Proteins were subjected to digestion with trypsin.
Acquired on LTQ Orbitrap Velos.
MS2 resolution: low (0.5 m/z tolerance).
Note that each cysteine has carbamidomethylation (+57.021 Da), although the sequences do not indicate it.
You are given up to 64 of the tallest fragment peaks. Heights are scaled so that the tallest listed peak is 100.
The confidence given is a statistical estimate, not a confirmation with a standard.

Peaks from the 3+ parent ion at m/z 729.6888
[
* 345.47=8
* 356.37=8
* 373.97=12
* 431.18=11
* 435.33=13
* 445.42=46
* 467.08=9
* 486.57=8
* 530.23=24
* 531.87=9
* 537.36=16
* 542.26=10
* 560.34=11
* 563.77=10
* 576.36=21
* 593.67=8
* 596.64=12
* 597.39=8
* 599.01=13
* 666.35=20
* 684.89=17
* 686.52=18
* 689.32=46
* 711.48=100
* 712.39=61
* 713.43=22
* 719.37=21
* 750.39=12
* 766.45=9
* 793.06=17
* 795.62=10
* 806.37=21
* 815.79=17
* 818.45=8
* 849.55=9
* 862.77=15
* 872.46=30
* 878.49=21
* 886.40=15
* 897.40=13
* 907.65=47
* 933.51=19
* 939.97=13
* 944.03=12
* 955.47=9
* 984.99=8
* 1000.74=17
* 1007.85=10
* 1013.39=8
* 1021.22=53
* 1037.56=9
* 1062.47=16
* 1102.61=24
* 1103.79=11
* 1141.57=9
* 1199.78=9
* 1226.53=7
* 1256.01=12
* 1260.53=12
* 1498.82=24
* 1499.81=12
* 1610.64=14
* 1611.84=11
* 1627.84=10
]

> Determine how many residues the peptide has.
Its length is 19 residues.

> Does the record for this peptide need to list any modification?
No reportable modification.

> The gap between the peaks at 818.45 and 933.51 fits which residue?
Delta = 115.06; match: aspartate (D) (residue mass 115.03).

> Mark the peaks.
345.47 y6^2; 435.33 b4; 445.42 y4; 531.87 y9^2; 563.77 b10^2; 576.36 y5; 689.32 y6; 766.45 b7-H2O; 806.37 b14^2; 818.45 y7; 897.40 b8; 907.65 b16^2; 933.51 y8; 1021.22 b18^2; 1062.47 y9; 1498.82 b13; 1499.81 b13 13C

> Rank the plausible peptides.
VSFTDSFLDLEDEIMAQVK - near certain, 99%